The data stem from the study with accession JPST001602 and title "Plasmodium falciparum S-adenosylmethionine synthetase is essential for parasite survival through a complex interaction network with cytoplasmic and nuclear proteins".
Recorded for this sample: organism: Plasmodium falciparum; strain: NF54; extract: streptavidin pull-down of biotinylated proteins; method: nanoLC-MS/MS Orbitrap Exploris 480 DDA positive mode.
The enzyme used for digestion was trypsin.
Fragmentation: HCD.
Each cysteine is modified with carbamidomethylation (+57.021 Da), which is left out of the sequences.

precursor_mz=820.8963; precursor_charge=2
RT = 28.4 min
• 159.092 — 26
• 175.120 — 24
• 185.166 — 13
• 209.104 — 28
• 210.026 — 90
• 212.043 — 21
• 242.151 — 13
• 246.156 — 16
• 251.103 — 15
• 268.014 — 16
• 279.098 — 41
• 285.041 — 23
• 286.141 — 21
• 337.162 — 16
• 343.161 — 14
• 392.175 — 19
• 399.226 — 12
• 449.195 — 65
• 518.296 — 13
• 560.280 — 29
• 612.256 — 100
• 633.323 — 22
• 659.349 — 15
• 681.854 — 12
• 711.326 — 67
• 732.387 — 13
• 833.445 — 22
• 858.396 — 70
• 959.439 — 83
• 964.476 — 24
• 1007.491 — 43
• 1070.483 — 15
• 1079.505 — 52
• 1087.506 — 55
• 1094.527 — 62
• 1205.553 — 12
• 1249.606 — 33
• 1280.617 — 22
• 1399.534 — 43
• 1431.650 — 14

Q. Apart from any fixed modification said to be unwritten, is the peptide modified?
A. Negative.

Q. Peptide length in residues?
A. Its length is 14 residues.

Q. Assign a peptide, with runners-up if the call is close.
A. YDLGLDMTVDDQKK
Reliability: secure, 99%

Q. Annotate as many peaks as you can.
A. 518.296 is y4 | 633.323 is y5 | 732.387 is y6 | 833.445 is y7 | 964.476 is y8 | 1079.505 is y9 | 1249.606 is y11 | 681.854 is y12^2 | 279.098 is b2 | 392.175 is b3 | 449.195 is b4 | 251.103 is a2 | 286.141 is int(DLG) | 399.226 is int(DLGL)

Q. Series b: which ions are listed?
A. b2, b3 and b4.

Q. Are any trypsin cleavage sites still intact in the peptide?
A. 1; cleavage was missed after K13.

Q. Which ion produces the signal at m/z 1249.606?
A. Ion y11 is the peak at m/z 1249.606: the last 11 residues (GLDMTVDDQKK), charge 1+.

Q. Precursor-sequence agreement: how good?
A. The m/z calculates to 820.8954, so the error is +1.0 ppm.